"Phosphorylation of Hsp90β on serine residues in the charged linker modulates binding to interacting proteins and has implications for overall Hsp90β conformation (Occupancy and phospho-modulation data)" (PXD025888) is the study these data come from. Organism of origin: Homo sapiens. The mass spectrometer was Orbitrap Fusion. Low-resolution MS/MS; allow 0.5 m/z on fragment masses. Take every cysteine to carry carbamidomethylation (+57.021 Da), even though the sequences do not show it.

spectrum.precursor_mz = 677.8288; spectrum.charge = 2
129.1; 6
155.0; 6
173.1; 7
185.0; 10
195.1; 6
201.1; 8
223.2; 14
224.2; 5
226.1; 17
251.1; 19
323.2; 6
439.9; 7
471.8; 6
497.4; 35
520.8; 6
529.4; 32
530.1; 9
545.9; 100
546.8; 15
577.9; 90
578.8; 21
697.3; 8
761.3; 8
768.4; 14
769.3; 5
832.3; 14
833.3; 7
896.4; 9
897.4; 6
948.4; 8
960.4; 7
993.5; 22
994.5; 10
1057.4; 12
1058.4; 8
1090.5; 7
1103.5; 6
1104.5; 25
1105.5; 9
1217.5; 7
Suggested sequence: AEPPQAM(ox)NALMR(+10) (possible); AEPPQAMNALM(ox)R(+10) (possible)
Source protein: Interleukin enhancer-binding factor 3 (ILF3, Q12906)
Species: Homo sapiens
Observed mass: 1353.643 Da
Fragment assignments for the leading candidate: 577.9 y10(2+), 529.4 y9(2+), 832.3 y7, 1057.4 y9, 185.0 y1, 761.3 y6, 1058.4 y9 M+1, 201.1 b2, 173.1 a2, 833.3 y7 M+1, 960.4 y8